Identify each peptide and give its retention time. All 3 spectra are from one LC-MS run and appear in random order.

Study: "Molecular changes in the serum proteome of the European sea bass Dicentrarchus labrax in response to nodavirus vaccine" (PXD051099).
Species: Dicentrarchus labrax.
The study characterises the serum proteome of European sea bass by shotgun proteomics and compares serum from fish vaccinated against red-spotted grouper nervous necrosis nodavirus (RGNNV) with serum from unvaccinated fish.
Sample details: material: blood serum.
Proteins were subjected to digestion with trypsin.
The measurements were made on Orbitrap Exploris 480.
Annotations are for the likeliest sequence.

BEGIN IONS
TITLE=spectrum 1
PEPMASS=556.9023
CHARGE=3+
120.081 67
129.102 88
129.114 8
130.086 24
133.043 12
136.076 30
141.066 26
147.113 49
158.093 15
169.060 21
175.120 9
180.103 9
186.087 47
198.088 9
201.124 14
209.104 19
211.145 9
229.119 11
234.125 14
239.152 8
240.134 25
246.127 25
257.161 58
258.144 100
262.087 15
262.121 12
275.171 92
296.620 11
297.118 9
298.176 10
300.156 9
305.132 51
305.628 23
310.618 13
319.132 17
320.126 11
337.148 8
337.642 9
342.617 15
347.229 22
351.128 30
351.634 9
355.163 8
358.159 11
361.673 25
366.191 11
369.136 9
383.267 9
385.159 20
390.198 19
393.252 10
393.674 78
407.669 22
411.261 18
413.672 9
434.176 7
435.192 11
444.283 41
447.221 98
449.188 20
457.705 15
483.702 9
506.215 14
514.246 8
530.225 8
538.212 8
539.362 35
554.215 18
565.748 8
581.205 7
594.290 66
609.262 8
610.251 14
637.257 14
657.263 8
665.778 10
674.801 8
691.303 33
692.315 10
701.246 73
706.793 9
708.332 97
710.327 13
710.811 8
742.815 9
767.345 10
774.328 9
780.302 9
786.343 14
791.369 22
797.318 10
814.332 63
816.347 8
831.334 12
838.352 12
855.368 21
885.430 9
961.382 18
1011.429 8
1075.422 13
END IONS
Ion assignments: {"y1 +K": 147.113, "y2 +Q": 275.171, "y3 +D": 390.198, "y4 +G": 447.221, "y5 +F": 594.290, "y6 +N": 708.332, "y7 +M[+15.9949]": 855.368, "y11(2+)": 706.793, "b2 +AN": 186.087, "b5 +AHC[+57.0215]": 554.215, "b6 +M[+15.9949]": 701.246, "b6(2+)": 351.128, "b7 +L": 814.332, "b7(2+)": 407.669, "b8 +M[+15.9949]": 961.382, "b9 +N": 1075.422, "b9(2+)": 538.212, "y1-H2O": 129.102, "y1-NH3": 130.086, "y2-H2O": 257.161, "y2-NH3": 258.144, "y6-NH3": 691.303, "y7-CH4SO": 791.369, "y7-NH3": 838.352, "b2-NH3": 169.060, "b6-NH3(2+)": 342.617, "b7-NH3": 797.318, "a2": 158.093, "a7": 786.343, "internal AH": 209.104, "internal NF-CO": 234.125, "internal M[+15.9949]N": 262.087, "internal NF": 262.121, "internal FGD": 320.126, "internal AHC[+57.0215]": 369.136, "imm F": 120.081, "imm C(cam)": 133.043}
Leading candidate: ANAHC[+57.0215]M[+15.9949]LM[+15.9949]NFGDQK
How sure: 99%
Elution time: 24.3 minutes

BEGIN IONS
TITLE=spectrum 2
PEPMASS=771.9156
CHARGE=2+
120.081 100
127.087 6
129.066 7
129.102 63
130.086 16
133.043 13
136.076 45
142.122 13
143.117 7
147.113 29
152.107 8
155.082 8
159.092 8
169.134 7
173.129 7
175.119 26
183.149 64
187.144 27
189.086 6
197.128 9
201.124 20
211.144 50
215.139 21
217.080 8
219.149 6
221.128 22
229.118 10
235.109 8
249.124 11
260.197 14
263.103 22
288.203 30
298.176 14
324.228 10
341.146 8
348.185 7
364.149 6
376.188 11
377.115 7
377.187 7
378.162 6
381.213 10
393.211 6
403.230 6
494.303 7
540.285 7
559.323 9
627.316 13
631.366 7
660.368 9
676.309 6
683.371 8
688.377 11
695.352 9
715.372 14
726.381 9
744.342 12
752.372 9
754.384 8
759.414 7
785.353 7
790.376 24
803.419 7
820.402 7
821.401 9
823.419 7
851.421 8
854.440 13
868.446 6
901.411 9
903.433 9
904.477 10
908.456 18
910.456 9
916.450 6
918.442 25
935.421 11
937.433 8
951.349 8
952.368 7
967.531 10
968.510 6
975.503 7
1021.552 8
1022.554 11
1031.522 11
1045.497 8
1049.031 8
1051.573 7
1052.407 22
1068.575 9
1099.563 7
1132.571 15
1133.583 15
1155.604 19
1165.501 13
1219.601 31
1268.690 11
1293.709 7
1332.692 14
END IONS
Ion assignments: {"y1 +K": 147.113, "y4 +FM[+15.9949]V": 540.285, "y5 +S": 627.316, "y6 +Y": 790.376, "y7 +Q": 918.442, "y8 +I": 1031.522, "y9 +T": 1132.571, "y10 +S": 1219.601, "y11 +L": 1332.692, "y12(2+) +P": 715.372, "b2 +LP": 211.144, "b3 +L": 324.228, "y1-H2O": 129.102, "y1-NH3": 130.086, "y3-NH3": 376.188, "y6-CH4SO": 726.381, "y7-CH4SO": 854.440, "y7-NH3": 901.411, "y8-CH4SO": 967.531, "y9-CH4SO": 1068.575, "y10-CH4SO": 1155.604, "y11-CH4SO": 1268.690, "y12-CH4SO(2+)": 683.371, "b10-NH3": 1133.583, "a2": 183.149, "internal PLS": 298.176, "imm F": 120.081, "imm Y": 136.076}
Leading candidate: LPLSTIQYSFM[+15.9949]VK
How sure: 99%
Elution time: 77.0 minutes

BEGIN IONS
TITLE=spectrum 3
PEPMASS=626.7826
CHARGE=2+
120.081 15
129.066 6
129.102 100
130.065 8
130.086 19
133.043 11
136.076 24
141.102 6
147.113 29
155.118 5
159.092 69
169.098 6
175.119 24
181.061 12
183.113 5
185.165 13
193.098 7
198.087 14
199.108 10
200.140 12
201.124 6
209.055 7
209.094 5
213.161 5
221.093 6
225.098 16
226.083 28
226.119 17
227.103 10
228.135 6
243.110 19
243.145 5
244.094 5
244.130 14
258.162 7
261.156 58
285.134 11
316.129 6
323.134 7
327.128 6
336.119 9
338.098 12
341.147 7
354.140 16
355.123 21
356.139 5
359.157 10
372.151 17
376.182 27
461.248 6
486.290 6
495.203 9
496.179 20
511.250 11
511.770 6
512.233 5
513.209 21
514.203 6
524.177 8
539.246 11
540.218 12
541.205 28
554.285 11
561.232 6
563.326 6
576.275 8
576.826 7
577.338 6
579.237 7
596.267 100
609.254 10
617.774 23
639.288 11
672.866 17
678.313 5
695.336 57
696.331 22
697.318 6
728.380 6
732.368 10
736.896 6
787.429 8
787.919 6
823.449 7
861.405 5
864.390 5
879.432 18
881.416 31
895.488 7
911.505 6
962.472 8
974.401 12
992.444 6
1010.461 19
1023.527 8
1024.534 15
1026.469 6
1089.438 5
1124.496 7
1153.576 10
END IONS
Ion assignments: {"y1 +K": 147.113, "y2 +N": 261.156, "y3 +D": 376.182, "y4 +Y": 539.246, "y5 +G": 596.267, "y6 +V": 695.336, "y7 +W": 881.416, "y8 +E": 1010.461, "y9 +N": 1124.496, "b2 +QN": 243.110, "b3 +E": 372.151, "y1-H2O": 129.102, "y1-NH3": 130.086, "y2-H2O": 243.145, "y2-NH3": 244.130, "y3-NH3": 359.157, "y5-NH3": 579.237, "y6-NH3": 678.313, "y7-NH3": 864.390, "y8-H2O": 992.444, "b2-H2O": 225.098, "b2-NH3": 226.083, "b3-H2O": 354.140, "b3-NH3": 355.123, "b4-H2O": 540.218, "b4-NH3": 541.205, "b5-H2O": 639.288, "b8-H2O": 974.401, "parent-H2O(2+)": 617.774, "internal GY-CO": 193.098, "internal GY": 221.093, "internal NE": 244.094, "internal EW": 316.129, "internal GYD": 336.119, "imm Y": 136.076, "imm W": 159.092}
Leading candidate: QNEWVGYDNK
How sure: 99%
Elution time: 35.4 minutes